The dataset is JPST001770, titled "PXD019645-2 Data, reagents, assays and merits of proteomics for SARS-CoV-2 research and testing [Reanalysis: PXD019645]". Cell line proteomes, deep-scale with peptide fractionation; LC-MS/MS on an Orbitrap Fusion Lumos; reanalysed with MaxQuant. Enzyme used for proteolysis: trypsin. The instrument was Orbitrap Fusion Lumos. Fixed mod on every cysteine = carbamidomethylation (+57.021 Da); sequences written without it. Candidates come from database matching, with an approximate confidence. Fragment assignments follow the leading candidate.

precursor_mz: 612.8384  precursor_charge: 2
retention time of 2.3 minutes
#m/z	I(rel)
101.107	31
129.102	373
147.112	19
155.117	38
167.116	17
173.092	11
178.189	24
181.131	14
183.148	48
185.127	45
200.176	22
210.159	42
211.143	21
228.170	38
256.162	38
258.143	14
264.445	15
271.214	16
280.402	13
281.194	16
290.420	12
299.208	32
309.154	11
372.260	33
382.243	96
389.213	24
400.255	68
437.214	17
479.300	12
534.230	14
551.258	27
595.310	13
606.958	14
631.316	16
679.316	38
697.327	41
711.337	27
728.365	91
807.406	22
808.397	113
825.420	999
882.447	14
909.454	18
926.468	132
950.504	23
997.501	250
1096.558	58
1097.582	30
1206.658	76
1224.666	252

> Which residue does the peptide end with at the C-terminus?
Lysine, symbol K.

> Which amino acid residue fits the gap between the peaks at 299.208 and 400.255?
The two peaks differ by 101.047; this matches threonine (T), residue mass 101.048.

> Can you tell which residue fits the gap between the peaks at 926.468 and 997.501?
The gap is 71.033, which matches alanine (A), residue mass 71.037.

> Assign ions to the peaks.
| m/z | ion |
|---|---|
| 147.11 | y1 |
| 389.21 | y3 |
| 631.32 | y5 |
| 728.37 | y6 |
| 825.42 | y7 |
| 926.47 | y8 |
| 997.50 | y9 |
| 1096.56 | y10 |
| 228.17 | b2 |
| 299.21 | b3 |
| 400.26 | b4 |
| 950.50 | b9 |
| 129.10 | y1-18 |
| 258.14 | y2-17 |
| 711.34 | y6-17 |
| 808.40 | y7-17 |
| 210.16 | b2-18 |
| 211.14 | b2-17 |
| 281.19 | b3-18 |
| 382.24 | b4-18 |
| 479.30 | b5-18 |
| 101.11 | a1 |
| 200.18 | a2 |
| 271.21 | a3 |
| 372.26 | a4 |
| 1224.67 | parent |
| 173.09 | int(AT) |
| 309.15 | int(PPN) |
| 437.21 | int(PPNQ) |
| 551.26 | int(PPNQN) |
| 679.32 | int(PPNQNQ) |

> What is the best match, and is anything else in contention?
KVATPPNQNQK 99%

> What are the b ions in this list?
b2, b3, b4 and b9.